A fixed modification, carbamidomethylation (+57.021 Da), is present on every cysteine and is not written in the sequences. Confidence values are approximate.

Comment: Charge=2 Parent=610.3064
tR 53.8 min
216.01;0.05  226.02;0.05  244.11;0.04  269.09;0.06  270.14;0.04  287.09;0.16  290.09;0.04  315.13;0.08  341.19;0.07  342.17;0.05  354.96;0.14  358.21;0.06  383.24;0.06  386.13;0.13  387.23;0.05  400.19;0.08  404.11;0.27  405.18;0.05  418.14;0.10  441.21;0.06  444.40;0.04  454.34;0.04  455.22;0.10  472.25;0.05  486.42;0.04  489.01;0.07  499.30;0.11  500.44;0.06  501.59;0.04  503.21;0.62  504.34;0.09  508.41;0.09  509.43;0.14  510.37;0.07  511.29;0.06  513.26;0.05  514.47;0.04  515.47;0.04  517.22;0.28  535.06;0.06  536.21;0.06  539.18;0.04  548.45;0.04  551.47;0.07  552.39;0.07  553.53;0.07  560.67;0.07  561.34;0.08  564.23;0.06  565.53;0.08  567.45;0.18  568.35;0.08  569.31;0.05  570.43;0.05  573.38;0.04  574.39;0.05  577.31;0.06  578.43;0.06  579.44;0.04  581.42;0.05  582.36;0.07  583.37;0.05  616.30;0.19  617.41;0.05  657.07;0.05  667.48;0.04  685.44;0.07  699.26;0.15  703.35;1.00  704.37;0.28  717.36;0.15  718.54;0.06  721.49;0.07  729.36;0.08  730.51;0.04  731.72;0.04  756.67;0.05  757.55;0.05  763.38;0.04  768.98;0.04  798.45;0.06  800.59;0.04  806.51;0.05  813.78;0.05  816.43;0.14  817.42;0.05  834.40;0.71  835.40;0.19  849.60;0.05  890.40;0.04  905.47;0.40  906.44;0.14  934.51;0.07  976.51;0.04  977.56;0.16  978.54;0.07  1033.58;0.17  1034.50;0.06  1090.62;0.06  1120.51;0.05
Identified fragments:
y2 290.09
y3 404.11
y4 503.21
y5 616.30
y6 703.35
y7 834.40
y7^2+ 418.14
y8 905.47
y9 976.51
y10 1033.58
y11 1120.51
b3 244.11
b4 315.13
b6 517.22
b8 717.36
b9 816.43
y6-18 685.44
y10-18^2+ 508.41
b3-18 226.02
b6-18 499.30
b8-18 699.26
b9-18 798.45
a4 287.09
a5 358.21
b5 or y3-18 386.13
y3 13C 405.18
y4 13C 504.34
y5 13C 617.41
y6 13C 704.37
b8 13C 718.54
y7 13C 835.40
y8 13C 906.44
y10 13C 1034.50
Peptide candidates:
- VSGAAMSLVNDR 0.99
Mods: none | Calculated monoisotopic mass: 1218.6027 Da | Precursor mass error: -3.6 ppm | Intensity explained: 60% | From protein: lipoate--protein ligase (lplA, Q600Y0) | Precursor neutral mass: 1218.598 Da

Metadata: The study's record names Mesomycoplasma hyopneumoniae 232 and Mycoplasma feriruminatoris. Conditions of this sample: strain: 232; material: cells; medium: Hayflick medium without glucose with 0.5% sodium pyruvate; time: 48 h growth. The protease here was trypsin. Data were collected with CID fragmentation on LTQ Orbitrap Velos. Low-resolution MS/MS; allow 0.5 m/z on fragment masses.